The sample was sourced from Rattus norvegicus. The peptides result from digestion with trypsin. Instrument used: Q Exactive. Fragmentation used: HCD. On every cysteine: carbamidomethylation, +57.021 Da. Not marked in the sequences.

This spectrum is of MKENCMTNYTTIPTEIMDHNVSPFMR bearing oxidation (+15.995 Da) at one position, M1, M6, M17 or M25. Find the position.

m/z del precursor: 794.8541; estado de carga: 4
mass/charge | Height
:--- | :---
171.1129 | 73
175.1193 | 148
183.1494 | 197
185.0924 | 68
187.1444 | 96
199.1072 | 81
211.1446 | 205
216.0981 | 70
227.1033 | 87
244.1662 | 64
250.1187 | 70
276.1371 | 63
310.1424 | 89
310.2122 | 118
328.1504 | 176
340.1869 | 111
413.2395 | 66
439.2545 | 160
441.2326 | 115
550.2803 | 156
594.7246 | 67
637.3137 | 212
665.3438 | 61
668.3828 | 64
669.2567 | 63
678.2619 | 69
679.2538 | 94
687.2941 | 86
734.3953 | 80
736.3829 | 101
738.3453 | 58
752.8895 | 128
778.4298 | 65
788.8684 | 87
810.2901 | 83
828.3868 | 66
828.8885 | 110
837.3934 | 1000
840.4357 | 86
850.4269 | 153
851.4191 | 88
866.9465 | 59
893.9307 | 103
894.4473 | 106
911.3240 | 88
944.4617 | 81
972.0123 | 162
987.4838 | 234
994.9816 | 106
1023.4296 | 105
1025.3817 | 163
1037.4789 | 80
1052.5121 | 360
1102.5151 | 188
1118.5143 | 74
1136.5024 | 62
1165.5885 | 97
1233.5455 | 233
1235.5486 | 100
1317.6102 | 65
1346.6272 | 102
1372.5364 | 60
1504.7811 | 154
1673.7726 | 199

M[Oxidation]KENCMTNYTTIPTEIMDHNVSPFMR, with M1 as the site. Fits M1, not M6: b2 at 276.1371 and b5 at 679.2538. M1 fits y14 2+ at 837.3934, y10 at 1233.5455 and y14 at 1673.7726; the alternative, M17, fails to. y14 2+ at 837.3934, y8 at 987.4838 and y10 at 1233.5455 will fit M1 but will not fit M25.

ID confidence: 98%
Peaks accounted for:
internal PT-CO	171.11
y1	175.12
internal IP-CO	183.15
internal SP	185.09
internal PT	199.11
internal IP	211.14
internal TN	216.10
b2	276.14
internal PTE-H2O	310.14
internal PTE	328.15
internal TTIP	413.24
internal IPTE	441.23
y4	550.28
b9 2+	594.72
y5	637.31
b5	679.25
y6	736.38
y12 2+	738.35
y13 2+	788.87
b6	810.29
y14-H2O 2+	828.39
y14-NH3 2+	828.89
y14 2+	837.39
y7	850.43
y15 2+	893.93
b7	911.32
y16 2+	944.46
y8	987.48
y17 2+	994.98
b8	1025.38
y9	1102.52
y10	1233.55
y11	1346.63
b11-H2O	1372.54
y14	1673.77